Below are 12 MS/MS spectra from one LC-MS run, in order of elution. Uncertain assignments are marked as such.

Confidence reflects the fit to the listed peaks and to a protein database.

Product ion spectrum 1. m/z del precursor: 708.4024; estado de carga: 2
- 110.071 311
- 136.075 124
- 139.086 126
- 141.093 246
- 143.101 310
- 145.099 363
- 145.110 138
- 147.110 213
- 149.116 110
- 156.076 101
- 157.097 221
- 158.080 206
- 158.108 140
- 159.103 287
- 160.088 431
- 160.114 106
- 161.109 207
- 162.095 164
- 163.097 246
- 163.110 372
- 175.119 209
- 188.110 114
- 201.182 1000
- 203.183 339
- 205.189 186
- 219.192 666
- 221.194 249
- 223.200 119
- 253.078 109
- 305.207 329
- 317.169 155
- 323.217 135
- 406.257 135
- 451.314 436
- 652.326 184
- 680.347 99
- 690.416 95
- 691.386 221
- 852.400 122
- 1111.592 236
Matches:
  [iTRAQ8plex]-TMDEALK[iTRAQ8plex] - probable
Precursor error: -3.4 ppm | Matched intensity: 9% | Bonds covered: 4 of 6 | Measured neutral mass: 1414.790 Da
Peak assignments: 406.257 b1; 451.314 y1; 652.326 b3; 852.400 b5

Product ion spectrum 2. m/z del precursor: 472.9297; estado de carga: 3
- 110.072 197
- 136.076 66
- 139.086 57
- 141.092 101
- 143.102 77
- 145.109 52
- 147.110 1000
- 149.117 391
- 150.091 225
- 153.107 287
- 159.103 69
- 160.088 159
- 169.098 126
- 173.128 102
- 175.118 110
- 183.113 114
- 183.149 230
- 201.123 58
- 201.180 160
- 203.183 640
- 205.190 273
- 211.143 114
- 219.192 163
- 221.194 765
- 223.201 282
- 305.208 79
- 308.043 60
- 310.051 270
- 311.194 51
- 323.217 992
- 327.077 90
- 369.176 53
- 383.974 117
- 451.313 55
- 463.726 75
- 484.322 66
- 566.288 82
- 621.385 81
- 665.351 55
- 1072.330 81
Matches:
  [iTRAQ8plex]-TC[Carbamidomethyl]VMHLVPR - probable
Precursor error: -0.8 ppm | Matched intensity: 8% | Bonds covered: 5 of 8 | Measured neutral mass: 1415.767 Da
Peak assignments: 110.072 imm(H); 175.118 y1; 311.194 y5++; 484.322 y4; 566.288 b2; 621.385 y5; 665.351 b3

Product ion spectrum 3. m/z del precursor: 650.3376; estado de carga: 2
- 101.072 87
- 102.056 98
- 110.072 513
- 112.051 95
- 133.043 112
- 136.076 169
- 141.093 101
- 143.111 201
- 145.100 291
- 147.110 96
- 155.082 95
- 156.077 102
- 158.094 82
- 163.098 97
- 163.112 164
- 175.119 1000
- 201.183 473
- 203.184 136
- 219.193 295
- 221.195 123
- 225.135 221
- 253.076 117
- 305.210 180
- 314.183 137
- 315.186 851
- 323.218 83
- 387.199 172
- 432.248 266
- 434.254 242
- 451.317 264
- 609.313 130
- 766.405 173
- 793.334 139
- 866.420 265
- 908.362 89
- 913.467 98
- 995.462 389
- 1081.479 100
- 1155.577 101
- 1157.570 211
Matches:
  [iTRAQ8plex]-EGFQLMDR - favoured
  [iTRAQ8plex]-EGFQIMDR - outside chance
The I/L forms fit the peaks equally well.
Measured neutral mass: 1298.661 Da
Peak assignments under the best match: 101.072 imm(Q); 102.056 imm(E); 158.094 y1-NH3; 175.119 y1; 434.254 b1; 766.405 b4; 866.420 y7

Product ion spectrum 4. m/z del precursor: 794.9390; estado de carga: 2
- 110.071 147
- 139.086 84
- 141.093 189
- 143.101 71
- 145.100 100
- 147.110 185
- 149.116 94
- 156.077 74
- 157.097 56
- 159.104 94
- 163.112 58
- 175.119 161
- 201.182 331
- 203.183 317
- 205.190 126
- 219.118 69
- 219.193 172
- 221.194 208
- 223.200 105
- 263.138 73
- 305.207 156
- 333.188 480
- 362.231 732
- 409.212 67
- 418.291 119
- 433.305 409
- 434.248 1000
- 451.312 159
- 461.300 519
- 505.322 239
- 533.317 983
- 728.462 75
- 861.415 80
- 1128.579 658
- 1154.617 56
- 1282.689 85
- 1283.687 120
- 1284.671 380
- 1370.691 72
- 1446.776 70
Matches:
  [iTRAQ8plex]-GVPAVWQVDTGR - probable
Precursor error: -2.6 ppm | Matched intensity: 34% | Bonds covered: 5 of 11 | Measured neutral mass: 1587.863 Da
Peak assignments: 175.119 y1; 333.188 y3; 362.231 b1; 433.305 a2; 461.300 b2; 728.462 b5; 861.415 y7; 1128.579 y10

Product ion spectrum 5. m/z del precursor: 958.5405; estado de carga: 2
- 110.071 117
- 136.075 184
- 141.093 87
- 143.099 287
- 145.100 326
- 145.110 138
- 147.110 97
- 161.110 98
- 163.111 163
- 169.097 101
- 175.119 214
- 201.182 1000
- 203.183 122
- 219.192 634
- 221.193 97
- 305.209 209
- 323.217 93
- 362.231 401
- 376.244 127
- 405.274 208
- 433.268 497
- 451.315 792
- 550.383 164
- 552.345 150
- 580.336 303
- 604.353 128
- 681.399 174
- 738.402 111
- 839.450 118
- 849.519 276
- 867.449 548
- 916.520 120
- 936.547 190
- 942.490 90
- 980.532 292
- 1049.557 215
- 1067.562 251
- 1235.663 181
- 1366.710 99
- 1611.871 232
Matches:
  [iTRAQ8plex]-GAFTGEISPAMVK[iTRAQ8plex] - secure
Precursor error: -1.8 ppm | Matched intensity: 55% | Bonds covered: 11 of 12 | Measured neutral mass: 1915.066 Da
Peak assignments: 169.097 internal PA; 305.209 tag ion; 362.231 b1; 405.274 a2; 433.268 b2; 451.315 y1; 550.383 y2; 552.345 a3; 580.336 b3; 681.399 b4; 738.402 b5; 839.450 a6; 849.519 y5; 867.449 b6; 936.547 y6; 980.532 b7; 1049.557 b8-H2O; 1067.562 b8; 1235.663 b10; 1366.710 b11

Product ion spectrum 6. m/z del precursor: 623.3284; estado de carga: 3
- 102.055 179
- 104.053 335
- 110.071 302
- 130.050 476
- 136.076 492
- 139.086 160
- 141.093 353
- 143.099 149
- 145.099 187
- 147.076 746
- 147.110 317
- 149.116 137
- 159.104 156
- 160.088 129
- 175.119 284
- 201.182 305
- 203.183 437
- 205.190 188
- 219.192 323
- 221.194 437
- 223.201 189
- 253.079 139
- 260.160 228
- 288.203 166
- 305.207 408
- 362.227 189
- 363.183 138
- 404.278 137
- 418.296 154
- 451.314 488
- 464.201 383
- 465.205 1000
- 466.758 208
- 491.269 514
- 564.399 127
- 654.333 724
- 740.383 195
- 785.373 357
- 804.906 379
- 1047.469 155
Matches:
  [iTRAQ8plex]-RNIEDYENELLR - uncertain
Measured neutral mass: 1866.963 Da
Peak assignments: 102.055 imm(E); 136.076 imm(Y); 175.119 y1; 288.203 y2; 466.758 b5++

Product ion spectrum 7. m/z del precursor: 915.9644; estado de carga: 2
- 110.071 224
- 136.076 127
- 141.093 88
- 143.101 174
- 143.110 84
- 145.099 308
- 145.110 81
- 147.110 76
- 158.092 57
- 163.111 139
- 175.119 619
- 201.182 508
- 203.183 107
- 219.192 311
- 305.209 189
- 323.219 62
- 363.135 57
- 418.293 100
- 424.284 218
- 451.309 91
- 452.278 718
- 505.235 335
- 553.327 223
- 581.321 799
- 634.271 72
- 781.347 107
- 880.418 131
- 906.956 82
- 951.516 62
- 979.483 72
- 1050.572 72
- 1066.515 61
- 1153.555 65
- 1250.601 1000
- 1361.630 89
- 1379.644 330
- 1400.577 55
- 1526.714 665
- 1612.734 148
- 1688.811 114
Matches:
  [iTRAQ8plex]-FEPSSVVFEGSADR - secure
Precursor error: +2.2 ppm | Matched intensity: 58% | Bonds covered: 10 of 13 | Measured neutral mass: 1829.914 Da
Peak assignments: 158.092 y1-NH3; 175.119 y1; 424.284 a1; 452.278 b1; 505.235 y5; 553.327 a2; 581.321 b2; 634.271 y6; 781.347 y7; 880.418 y8; 906.956 parent-H2O++; 951.516 b6; 979.483 y9; 1050.572 b7; 1066.515 y10; 1153.555 y11; 1250.601 y12; 1361.630 y13-H2O; 1379.644 y13

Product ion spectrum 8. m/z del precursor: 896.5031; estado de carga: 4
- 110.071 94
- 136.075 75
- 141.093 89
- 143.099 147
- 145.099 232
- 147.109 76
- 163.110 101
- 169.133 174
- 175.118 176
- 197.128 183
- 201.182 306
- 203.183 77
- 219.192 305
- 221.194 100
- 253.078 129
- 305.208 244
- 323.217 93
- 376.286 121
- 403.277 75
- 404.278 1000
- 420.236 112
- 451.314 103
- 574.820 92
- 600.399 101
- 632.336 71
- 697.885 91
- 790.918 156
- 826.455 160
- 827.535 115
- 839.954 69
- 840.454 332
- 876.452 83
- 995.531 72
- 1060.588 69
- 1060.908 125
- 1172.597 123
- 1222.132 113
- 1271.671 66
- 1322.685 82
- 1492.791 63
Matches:
  [iTRAQ8plex]-VPVLGGLTVVSDETTK[iTRAQ8plex]DDYNTYK[iTRAQ8plex]R - probable
Precursor error: +3.5 ppm | Matched intensity: 35% | Bonds covered: 9 of 23 | Measured neutral mass: 3581.983 Da
Peak assignments: 136.075 imm(Y); 175.118 y1; 376.286 a1; 404.278 b1; 574.820 y6++; 600.399 b3; 632.336 y7++; 827.535 b6; 1060.588 y23+++; 1172.597 y14++; 1222.132 y15++; 1271.671 y16++

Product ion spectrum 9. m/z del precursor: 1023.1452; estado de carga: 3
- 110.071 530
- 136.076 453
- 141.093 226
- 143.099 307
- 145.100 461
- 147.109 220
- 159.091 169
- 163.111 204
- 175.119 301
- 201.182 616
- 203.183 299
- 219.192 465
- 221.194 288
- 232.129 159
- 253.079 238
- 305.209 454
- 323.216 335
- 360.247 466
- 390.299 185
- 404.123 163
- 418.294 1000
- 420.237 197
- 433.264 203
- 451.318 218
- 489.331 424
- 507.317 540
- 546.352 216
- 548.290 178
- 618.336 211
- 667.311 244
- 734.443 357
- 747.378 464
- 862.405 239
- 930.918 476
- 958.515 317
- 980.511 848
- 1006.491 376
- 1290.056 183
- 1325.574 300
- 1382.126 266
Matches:
  [iTRAQ8plex]-LAGPGMNFDFHQDEARDDEGLWSR - probable
Precursor error: -1.9 ppm | Matched intensity: 36% | Bonds covered: 9 of 23 | Measured neutral mass: 3066.414 Da
Peak assignments: 110.071 imm(H); 159.091 imm(W); 175.119 y1; 390.299 a1; 418.294 b1; 489.331 b2; 546.352 b3; 618.336 y5; 667.311 y11++; 747.378 y6; 862.405 y7; 930.918 y15++; 1290.056 y22++; 1325.574 y23++

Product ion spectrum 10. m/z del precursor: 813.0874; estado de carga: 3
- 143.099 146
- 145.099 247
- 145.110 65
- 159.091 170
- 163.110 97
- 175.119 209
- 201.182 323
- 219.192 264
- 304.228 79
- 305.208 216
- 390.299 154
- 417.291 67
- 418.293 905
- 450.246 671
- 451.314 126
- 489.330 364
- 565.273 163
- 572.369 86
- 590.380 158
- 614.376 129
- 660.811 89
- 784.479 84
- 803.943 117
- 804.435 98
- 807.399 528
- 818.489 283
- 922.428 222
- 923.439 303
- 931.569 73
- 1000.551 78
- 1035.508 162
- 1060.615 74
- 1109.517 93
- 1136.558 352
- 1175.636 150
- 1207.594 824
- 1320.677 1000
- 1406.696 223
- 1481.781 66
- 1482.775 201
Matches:
  [iTRAQ8plex]-AM[Oxidation]AEEAWQTVSEGLYK[iTRAQ8plex] - probable
Precursor error: -2.2 ppm | Matched intensity: 18% | Bonds covered: 6 of 15 | Measured neutral mass: 2436.240 Da
Peak assignments: 159.091 imm(W); 305.208 tag ion; 451.314 y1; 614.376 y2; 784.479 y4; 807.399 parent-NH3+++; 923.439 b6; 1000.551 y6; 1109.517 b7

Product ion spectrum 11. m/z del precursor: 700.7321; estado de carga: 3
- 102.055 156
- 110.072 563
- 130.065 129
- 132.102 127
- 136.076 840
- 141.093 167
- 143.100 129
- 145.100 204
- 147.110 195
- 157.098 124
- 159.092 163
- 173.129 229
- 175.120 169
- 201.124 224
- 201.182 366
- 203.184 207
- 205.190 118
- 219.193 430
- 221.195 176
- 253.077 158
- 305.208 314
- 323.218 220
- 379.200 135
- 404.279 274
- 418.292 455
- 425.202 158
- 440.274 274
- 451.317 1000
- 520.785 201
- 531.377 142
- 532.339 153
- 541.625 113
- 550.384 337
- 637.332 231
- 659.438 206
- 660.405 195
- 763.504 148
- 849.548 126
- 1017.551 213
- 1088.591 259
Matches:
  [iTRAQ8plex]-VQQLEDAYGELVK[iTRAQ8plex] - secure
Precursor error: +1.0 ppm | Matched intensity: 35% | Bonds covered: 8 of 12 | Measured neutral mass: 2099.174 Da
Peak assignments: 102.055 imm(E); 136.076 imm(Y); 404.279 b1; 451.317 y1; 532.339 b2; 550.384 y2; 660.405 b3; 849.548 y5; 1017.551 b6; 1088.591 b7

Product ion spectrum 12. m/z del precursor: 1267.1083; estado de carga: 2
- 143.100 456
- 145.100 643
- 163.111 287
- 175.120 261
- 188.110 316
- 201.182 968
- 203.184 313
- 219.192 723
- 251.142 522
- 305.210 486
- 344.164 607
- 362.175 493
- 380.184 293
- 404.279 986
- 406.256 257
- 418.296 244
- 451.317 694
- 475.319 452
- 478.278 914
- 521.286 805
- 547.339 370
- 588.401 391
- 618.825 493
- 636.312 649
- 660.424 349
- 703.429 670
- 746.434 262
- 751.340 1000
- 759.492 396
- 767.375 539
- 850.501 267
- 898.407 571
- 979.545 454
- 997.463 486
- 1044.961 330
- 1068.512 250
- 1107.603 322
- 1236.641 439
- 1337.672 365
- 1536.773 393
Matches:
  [iTRAQ8plex]-TDDDFVAQGTGLIESSDVFGR - probable
Precursor error: -10.5 ppm | Matched intensity: 35% | Bonds covered: 11 of 20 | Measured neutral mass: 2532.202 Da
Peak assignments: 175.120 y1; 305.210 tag ion; 406.256 b1; 478.278 y4; 521.286 b2; 636.312 b3; 751.340 b4; 767.375 y7; 898.407 b5; 997.463 b6; 1068.512 b7; 1337.672 y13; 1536.773 y15

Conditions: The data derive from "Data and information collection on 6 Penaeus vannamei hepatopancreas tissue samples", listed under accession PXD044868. Sample: Penaeus vannamei. Experimental condition: material: hepatopancreas; treatment: white spot syndrome virus infection; time: 12 h post infection. Digestion of the proteins employed trypsin. These spectra were measured on Q Exactive HF.